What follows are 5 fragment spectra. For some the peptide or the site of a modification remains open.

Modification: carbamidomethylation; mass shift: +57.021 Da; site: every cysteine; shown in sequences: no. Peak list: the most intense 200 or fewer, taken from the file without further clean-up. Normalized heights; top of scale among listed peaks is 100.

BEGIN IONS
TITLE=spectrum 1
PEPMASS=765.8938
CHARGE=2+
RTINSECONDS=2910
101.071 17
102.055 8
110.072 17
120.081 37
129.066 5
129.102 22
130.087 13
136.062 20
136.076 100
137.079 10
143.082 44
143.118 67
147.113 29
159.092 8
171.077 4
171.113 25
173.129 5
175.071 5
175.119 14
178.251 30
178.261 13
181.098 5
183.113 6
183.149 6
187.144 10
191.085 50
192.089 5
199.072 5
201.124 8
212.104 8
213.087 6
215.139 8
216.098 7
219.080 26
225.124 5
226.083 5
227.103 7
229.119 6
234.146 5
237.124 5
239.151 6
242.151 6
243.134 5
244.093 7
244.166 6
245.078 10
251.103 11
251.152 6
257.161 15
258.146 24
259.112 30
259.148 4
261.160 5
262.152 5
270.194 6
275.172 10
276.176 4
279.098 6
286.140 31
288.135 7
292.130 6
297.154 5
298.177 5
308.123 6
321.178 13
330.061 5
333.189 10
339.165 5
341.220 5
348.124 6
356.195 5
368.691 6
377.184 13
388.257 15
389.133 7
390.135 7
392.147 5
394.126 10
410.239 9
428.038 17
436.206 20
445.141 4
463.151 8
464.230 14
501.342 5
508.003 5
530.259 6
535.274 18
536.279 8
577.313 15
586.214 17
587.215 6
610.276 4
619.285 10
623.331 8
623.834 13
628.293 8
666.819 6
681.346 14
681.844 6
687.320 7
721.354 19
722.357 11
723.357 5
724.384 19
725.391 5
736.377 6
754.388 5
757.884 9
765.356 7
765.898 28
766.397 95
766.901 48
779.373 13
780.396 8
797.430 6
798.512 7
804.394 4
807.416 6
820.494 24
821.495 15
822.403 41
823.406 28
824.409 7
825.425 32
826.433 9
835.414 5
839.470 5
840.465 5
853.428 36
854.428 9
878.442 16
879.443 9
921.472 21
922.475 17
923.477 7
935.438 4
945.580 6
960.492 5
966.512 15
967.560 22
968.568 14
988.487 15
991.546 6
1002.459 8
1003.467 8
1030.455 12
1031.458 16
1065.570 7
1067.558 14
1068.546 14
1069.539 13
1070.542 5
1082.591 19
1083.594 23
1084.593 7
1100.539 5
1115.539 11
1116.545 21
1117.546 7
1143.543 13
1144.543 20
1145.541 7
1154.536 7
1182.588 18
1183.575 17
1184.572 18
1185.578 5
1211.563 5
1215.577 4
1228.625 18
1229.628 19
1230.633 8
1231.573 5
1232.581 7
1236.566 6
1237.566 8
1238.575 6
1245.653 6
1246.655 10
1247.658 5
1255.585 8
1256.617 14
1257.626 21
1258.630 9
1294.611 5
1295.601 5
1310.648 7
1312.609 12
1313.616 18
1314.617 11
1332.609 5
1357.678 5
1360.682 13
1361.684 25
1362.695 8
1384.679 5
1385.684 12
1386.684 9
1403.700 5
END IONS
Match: GIDYDFPSLILQK, carrying a sodium ion in place of a proton (+21.982 Da) at an undetermined site (probable)
Source protein: MKI67 FHA domain-interacting nucleolar phosphoprotein (NIFK, Q9BYG3)
Protein positions: 180-192
Precursor neutral mass: 1529.773 Da
Fragment ions:
101.071: immonium Q
120.081: immonium F
129.102: y1-H2O
130.087: y1-NH3
136.076: immonium Y
137.079: immonium Y M+1
143.118: a2
147.113: y1
171.113: b2
257.161: y2-H2O
258.146: a3
259.148: a3 M+1
275.172: y2
276.176: y2 M+1
286.140: b3
298.177: internal-PSL
388.257: y3
501.342: y4
586.214: b5
587.215: b5 M+1
623.331: y10++
765.898: prec++
798.512: y7
945.580: y8
1002.459: a9
1003.467: a9 M+1
1030.455: b9
1031.458: b9 M+1
1065.570: y9-NH3
1082.591: y9
1083.594: y9 M+1
1084.593: y9 M+2
1115.539: a10
1143.543: b10
1228.625: y10-NH3
1229.628: y10-NH3 M+1
1230.633: y10-NH3 M+2
1245.653: y10
1256.617: b11
1257.626: b11 M+1
1258.630: b11 M+2
1360.682: y11
1384.679: b12

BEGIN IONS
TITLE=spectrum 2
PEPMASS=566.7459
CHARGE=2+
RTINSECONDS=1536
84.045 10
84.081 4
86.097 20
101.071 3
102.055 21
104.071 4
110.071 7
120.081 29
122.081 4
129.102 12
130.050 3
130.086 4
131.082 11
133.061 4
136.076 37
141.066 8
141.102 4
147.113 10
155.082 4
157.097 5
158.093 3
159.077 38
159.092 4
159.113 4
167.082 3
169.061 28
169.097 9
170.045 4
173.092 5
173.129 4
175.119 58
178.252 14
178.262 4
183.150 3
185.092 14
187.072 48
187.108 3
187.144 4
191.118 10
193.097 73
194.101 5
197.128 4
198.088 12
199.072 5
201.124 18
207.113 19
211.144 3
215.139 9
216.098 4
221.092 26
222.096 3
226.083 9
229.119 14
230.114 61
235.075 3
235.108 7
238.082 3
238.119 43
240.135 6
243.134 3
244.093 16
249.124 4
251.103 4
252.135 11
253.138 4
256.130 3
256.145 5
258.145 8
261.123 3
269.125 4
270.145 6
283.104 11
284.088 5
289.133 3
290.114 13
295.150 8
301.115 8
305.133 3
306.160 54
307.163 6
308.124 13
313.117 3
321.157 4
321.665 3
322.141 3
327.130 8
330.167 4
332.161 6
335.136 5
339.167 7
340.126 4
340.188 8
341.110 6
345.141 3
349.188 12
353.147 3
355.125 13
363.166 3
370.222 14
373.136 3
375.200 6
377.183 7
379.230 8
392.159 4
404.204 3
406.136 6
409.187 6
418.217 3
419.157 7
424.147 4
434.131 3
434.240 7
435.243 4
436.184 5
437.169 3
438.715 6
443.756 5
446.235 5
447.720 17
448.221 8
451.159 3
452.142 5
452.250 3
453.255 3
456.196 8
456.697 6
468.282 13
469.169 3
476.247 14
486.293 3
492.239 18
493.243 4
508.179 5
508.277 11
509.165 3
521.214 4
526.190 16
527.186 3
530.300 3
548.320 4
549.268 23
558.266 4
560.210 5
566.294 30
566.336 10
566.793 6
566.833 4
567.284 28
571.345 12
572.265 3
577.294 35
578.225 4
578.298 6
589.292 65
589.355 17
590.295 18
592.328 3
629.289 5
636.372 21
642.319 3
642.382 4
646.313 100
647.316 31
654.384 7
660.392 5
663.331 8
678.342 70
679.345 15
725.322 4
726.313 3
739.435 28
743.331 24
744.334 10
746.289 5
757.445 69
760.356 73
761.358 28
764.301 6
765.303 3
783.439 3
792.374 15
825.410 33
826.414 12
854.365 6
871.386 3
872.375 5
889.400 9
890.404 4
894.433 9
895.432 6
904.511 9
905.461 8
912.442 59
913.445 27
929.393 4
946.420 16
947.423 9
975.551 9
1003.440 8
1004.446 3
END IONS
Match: EGGENGPWMR (secure)
Mass error: +0.4 ppm
Share of listed intensity explained: 33%
Source protein: Acyl-CoA dehydrogenase family member 10 (ACAD10, Q6JQN1)
Protein positions: 81-90
Precursor neutral mass: 1131.477 Da
Fragment ions:
84.045: immonium E-H2O
102.055: a1
158.093: y1-NH3
159.077: a2
159.092: immonium W
169.061: b2-H2O
175.119: y1
187.072: b2
216.098: a3
226.083: b3-H2O
244.093: b3
269.125: internal-NGP
283.104: internal-GEN-H2O
289.133: y2-NH3
301.115: internal-GEN
306.160: y2
307.163: y2 M+1
345.141: a4
355.125: b4-H2O
373.136: b4
469.169: b5-H2O
492.239: y3
493.243: y3 M+1
526.190: b6-H2O
572.265: y4-NH3
589.292: y4
590.295: y4 M+1
629.289: y5-NH3
646.313: y5
647.316: y5 M+1
743.331: y6-NH3
744.334: y6-NH3 M+1
760.356: y6
761.358: y6 M+1
871.386: y7-H2O
872.375: y7-NH3
889.400: y7
890.404: y7 M+1
929.393: y8-NH3
946.420: y8
947.423: y8 M+1
1003.440: y9
1004.446: y9 M+1

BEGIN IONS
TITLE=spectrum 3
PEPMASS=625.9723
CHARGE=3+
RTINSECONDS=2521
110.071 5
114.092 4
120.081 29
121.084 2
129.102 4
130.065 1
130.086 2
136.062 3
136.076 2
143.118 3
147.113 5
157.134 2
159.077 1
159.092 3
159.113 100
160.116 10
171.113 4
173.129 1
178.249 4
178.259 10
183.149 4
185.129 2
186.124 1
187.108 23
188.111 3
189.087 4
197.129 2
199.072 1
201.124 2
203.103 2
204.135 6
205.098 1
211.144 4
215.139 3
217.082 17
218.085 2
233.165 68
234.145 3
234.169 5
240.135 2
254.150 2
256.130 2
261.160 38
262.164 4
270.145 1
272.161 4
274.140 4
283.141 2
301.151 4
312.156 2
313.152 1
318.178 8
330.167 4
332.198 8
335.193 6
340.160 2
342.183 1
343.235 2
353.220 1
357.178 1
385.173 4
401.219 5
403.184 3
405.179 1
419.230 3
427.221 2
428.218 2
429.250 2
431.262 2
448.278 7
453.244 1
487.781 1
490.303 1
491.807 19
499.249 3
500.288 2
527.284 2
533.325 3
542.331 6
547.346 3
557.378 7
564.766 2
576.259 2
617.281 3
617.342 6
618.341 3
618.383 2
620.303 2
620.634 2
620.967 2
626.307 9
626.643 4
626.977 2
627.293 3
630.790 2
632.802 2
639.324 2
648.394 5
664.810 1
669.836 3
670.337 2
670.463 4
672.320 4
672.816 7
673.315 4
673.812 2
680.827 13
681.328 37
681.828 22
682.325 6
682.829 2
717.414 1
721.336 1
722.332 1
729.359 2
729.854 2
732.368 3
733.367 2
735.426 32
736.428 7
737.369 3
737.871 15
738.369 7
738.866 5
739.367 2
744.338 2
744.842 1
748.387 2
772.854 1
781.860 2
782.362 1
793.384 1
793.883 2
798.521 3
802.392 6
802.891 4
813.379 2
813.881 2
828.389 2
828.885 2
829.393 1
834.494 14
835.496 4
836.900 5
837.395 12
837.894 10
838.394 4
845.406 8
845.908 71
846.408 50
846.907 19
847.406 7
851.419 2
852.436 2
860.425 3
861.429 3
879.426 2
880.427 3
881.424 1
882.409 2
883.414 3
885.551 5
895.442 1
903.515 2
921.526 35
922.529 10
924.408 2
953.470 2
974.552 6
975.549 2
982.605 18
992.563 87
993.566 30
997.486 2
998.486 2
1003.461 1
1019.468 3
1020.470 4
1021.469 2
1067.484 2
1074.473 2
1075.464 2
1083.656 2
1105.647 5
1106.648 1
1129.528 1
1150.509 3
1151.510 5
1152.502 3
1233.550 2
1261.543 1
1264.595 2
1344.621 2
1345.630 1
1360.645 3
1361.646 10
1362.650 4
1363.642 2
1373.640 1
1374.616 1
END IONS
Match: unidentified
Precursor neutral mass: 1874.895 Da

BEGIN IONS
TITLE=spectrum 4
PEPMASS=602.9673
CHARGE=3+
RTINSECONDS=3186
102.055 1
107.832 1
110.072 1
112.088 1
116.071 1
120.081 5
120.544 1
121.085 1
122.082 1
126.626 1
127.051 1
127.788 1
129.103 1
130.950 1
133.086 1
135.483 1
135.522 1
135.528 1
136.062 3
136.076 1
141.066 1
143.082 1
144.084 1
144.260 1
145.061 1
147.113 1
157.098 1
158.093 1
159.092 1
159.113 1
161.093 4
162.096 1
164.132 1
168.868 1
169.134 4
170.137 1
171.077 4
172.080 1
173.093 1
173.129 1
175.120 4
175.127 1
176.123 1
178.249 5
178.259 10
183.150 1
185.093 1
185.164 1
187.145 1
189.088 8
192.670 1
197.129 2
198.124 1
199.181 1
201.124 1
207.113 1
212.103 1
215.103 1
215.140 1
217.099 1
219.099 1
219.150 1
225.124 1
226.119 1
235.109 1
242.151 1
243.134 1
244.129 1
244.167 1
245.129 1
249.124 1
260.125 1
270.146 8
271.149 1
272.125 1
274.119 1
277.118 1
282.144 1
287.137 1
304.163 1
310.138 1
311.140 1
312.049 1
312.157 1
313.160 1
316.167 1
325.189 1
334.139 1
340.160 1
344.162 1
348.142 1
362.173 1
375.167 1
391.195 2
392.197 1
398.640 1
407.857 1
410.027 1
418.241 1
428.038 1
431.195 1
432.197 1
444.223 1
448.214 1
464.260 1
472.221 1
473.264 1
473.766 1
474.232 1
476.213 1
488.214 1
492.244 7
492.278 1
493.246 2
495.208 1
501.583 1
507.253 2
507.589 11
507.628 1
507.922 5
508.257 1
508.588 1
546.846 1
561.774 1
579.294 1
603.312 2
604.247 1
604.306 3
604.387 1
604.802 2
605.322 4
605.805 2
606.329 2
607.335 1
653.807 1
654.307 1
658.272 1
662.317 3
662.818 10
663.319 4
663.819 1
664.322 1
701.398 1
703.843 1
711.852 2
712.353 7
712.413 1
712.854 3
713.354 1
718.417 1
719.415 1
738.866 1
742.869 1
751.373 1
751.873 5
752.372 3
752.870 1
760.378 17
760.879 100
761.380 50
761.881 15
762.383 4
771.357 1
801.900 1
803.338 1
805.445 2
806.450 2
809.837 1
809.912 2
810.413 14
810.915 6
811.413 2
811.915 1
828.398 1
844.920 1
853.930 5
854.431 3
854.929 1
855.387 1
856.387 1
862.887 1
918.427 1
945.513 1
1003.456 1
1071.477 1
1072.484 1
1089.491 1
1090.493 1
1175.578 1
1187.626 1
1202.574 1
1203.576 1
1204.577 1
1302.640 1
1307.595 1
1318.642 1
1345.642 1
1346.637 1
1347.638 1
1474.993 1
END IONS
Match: TSVPVDSFFSLLTSER + a sodium ion in place of a proton (+21.982 Da) (site open) (probable)
Source protein: Acyl-CoA dehydrogenase family member 10 (ACAD10, Q6JQN1)
Protein positions: 115-130
Precursor neutral mass: 1805.880 Da
Fragment ions:
102.055: immonium E
112.088: immonium R-NH3
120.081: immonium F
121.085: immonium F M+1
158.093: y1-NH3
161.093: a2
162.096: a2 M+1
171.077: b2-H2O
172.080: b2-H2O M+1
175.120: y1
176.123: y1 M+1
189.088: b2
270.146: b3-H2O
271.149: b3-H2O M+1
287.137: y2-NH3
304.163: y2
334.139: internal-PVD(na)
391.195: y3
392.197: y3 M+1
474.232: y4-H2O
492.244: y4
493.246: y4 M+1
507.253: y13+++
605.322: y5
606.329: y5 M+1
607.335: y5 M+2
653.807: y11-NH3++
654.307: y11-NH3++ M+1
662.317: y11++
711.852: y12++
718.417: y6
719.415: y6 M+1
751.373: y13-H2O++
760.378: y13++
805.445: y7
806.450: y7 M+1
809.912: y14++
844.920: y15-NH3++
855.387: b8
1071.477: b10-H2O
1089.491: b10
1090.493: b10 M+1
1202.574: b11

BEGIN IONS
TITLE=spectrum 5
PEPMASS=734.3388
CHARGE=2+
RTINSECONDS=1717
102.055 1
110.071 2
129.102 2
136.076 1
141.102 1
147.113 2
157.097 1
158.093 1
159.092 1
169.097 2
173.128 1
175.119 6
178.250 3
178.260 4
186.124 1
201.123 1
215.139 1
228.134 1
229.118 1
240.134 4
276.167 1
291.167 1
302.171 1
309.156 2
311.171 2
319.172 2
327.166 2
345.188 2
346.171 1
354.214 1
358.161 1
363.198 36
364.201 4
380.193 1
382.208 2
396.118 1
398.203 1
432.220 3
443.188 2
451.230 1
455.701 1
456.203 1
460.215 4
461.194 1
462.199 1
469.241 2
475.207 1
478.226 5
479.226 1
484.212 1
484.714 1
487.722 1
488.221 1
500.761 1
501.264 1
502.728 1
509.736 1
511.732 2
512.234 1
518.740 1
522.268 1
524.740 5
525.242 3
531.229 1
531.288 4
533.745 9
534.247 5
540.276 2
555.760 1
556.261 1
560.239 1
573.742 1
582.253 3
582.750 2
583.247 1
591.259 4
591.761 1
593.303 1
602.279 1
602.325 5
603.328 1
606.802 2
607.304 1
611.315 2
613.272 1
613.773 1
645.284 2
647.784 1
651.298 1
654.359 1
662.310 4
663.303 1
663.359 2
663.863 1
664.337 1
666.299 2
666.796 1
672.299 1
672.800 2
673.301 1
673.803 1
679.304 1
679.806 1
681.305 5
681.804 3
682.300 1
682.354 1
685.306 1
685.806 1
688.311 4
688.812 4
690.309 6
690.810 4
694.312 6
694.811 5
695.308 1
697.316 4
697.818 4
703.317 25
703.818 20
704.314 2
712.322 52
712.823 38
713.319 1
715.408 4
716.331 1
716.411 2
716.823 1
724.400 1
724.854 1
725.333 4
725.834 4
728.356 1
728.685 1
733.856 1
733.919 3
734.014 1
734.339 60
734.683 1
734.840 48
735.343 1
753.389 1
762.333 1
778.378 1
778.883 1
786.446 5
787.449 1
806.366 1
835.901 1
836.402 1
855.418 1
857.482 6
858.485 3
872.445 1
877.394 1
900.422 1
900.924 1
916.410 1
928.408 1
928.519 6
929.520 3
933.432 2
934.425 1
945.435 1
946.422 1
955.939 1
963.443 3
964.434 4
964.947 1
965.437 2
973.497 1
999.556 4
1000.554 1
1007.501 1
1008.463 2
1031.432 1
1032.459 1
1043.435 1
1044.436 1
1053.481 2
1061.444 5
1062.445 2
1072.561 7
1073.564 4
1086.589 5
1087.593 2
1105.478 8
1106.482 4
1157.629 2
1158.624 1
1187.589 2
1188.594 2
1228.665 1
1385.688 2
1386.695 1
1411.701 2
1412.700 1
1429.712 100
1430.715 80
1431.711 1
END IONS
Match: IEDVTPIPSDSTR with a potassium ion in place of a proton (+37.956 Da); the site is not settled (probable)
Source protein: Small ribosomal subunit protein uS11 (RPS14, P62263)
Protein positions: 129-141
Precursor neutral mass: 1466.663 Da
Fragment ions:
158.093: y1-NH3
175.119: y1
276.167: y2
345.188: y3-H2O
346.171: y3-NH3
363.198: y3
364.201: y3 M+1
396.118: b3
460.215: y4-H2O
461.194: y4-NH3
478.226: y4
479.226: y4 M+1
645.284: y6-NH3
662.310: y6
725.333: prec-H2O++
725.834: prec-H2O++ M+1
734.339: prec++
734.840: prec++ M+1
735.343: prec++ M+2
778.378: a7
806.366: b7
855.418: y8-NH3
872.445: y8
973.497: y9
1072.561: y10
1073.564: y10 M+1
1105.478: b10
1106.482: b10 M+1
1187.589: y11
1188.594: y11 M+1

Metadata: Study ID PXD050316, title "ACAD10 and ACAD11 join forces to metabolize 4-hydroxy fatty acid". organism=Homo sapiens. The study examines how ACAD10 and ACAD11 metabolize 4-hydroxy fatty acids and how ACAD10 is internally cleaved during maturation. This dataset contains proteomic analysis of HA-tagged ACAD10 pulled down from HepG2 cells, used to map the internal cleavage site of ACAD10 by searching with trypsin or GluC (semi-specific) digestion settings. Experimental condition: material: cell lysate affinity pull-down; extract: anti-HA pull-down. Digestion of the proteins employed trypsin. The measurements used Orbitrap Fusion Lumos as the mass spectrometer and HCD for fragmentation.